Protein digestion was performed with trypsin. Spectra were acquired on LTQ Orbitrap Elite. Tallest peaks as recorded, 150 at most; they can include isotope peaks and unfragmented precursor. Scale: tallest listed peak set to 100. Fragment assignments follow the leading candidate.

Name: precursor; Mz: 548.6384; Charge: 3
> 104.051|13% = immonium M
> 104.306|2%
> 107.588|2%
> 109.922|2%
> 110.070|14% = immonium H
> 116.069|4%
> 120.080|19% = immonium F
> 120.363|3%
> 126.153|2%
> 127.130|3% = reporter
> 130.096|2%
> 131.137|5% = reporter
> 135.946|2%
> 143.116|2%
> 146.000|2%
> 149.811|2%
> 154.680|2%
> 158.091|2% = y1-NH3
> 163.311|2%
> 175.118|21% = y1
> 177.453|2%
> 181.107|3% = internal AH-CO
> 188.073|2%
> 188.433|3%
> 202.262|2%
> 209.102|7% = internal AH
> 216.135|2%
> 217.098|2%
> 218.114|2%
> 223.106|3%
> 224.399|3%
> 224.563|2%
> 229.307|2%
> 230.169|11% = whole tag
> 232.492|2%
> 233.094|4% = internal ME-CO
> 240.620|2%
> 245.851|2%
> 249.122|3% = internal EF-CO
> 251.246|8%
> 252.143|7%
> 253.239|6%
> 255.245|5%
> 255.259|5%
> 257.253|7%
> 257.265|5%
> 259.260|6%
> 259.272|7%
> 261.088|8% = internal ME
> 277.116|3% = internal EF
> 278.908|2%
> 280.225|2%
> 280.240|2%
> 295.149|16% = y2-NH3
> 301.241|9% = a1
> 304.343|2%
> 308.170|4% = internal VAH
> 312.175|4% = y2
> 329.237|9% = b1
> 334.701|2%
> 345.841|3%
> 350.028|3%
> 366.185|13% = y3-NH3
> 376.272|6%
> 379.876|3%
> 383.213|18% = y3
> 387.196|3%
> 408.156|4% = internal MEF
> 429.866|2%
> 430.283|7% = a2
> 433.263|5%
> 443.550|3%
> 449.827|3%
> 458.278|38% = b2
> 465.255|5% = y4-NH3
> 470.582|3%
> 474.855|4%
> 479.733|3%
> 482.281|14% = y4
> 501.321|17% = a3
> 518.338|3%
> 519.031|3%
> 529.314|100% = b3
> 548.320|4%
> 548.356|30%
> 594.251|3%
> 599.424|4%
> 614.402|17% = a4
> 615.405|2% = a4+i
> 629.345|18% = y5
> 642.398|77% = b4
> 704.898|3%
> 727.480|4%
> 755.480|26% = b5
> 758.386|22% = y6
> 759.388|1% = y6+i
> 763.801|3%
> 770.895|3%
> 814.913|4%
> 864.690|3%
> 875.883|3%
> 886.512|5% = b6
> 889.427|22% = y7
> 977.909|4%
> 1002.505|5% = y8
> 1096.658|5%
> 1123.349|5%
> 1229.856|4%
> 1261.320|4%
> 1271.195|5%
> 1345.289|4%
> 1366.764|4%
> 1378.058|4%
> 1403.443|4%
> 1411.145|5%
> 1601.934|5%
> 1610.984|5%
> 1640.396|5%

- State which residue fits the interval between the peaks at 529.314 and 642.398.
  The distance between the peaks is 113.084, which fits the residue mass of leucine or isoleucine (L/I), 113.084.

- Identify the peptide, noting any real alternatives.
  1. (tmt)-VEALLMEFVAHR (confidence 0.99)

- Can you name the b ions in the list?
  b1, b2, b3, b4, b5 and b6.

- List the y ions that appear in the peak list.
  y1, y2, y3, y4, y5, y6, y7 and y8.

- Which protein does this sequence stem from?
  Methyltransferase FkbM domain-containing protein (MGAL_10B030507, A0A8B6GAS4), residues 267 to 278; the same sequence is also encoded elsewhere (other genes: 1).

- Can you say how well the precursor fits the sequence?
  Theory gives m/z 548.6429; the error is then -8.2 ppm.